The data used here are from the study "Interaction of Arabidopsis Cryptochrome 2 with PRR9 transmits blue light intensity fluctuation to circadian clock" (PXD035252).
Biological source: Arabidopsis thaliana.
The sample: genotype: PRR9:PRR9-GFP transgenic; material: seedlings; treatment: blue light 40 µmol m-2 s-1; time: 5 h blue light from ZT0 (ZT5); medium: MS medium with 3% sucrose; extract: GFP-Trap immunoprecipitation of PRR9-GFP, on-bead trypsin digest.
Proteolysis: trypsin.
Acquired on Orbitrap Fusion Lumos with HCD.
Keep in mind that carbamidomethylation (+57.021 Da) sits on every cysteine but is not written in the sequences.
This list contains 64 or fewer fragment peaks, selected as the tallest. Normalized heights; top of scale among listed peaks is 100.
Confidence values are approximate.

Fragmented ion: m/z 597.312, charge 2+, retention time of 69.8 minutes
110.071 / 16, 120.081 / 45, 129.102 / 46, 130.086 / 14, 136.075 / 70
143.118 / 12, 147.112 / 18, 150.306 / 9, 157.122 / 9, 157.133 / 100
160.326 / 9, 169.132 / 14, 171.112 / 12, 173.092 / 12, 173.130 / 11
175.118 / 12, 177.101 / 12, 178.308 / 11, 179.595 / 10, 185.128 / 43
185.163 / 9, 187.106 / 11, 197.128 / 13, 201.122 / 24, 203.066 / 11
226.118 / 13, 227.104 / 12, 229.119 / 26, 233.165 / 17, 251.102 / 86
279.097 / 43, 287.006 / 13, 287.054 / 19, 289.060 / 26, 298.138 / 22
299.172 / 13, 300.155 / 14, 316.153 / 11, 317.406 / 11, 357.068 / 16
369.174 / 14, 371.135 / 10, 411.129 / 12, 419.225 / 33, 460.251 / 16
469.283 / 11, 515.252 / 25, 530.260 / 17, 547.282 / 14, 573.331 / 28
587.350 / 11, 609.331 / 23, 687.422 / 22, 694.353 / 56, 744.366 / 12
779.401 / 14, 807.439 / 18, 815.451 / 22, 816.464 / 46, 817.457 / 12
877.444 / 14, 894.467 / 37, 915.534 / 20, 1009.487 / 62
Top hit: ALDSLFQQGSK
Confidence in the match: near certain, 99%
PTMs: none | Intensity explained: 38% | Backbone bonds with an ion: 7 of 10 | Order not shown by the fragments: A1-L2, Q8-S10
Labelled peaks: 147.11 -> y1 +K, 419.23 -> y4 +QGS, 547.28 -> y5 +Q, 694.35 -> y6 +F, 807.44 -> y7 +L, 894.47 -> y8 +S, 1009.49 -> y9 +D, 185.13 -> b2 +AL, 300.16 -> b3 +D, 129.10 -> y1-H2O, 130.09 -> y1-NH3, 530.26 -> y5-NH3, 877.44 -> y8-NH3, 369.17 -> b4-H2O, 157.13 -> a2, 120.08 -> Imm-F